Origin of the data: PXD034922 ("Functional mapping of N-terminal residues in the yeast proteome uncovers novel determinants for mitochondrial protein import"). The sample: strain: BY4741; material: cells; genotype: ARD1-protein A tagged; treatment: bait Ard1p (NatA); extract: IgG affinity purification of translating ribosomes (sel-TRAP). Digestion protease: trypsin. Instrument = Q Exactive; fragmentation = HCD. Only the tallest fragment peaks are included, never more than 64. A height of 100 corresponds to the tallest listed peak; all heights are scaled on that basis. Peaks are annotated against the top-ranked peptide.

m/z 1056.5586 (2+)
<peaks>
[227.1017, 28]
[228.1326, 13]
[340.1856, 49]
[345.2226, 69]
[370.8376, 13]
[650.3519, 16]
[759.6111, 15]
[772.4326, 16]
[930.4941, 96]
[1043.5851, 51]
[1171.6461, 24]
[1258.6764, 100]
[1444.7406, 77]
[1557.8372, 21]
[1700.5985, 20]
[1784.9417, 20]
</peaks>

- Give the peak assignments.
  y3 +GLR 345.2226
y7 772.4326
y9 +GT 930.4941
y10 +I 1043.5851
y11 +Q 1171.6461
y12 +S 1258.6764
y13 +W 1444.7406
y14 +L 1557.8372
b2 +IN 228.1326
b6-H2O 650.3519
PE internal 227.1017
PEL internal 340.1856

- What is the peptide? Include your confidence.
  {"INTPELWSQIGTAQLDGLR": "almost certain"}

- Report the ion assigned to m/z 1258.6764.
  The peak at m/z 1258.6764 is y12: the last 12 residues (SQIGTAQLDGLR), charge 1+.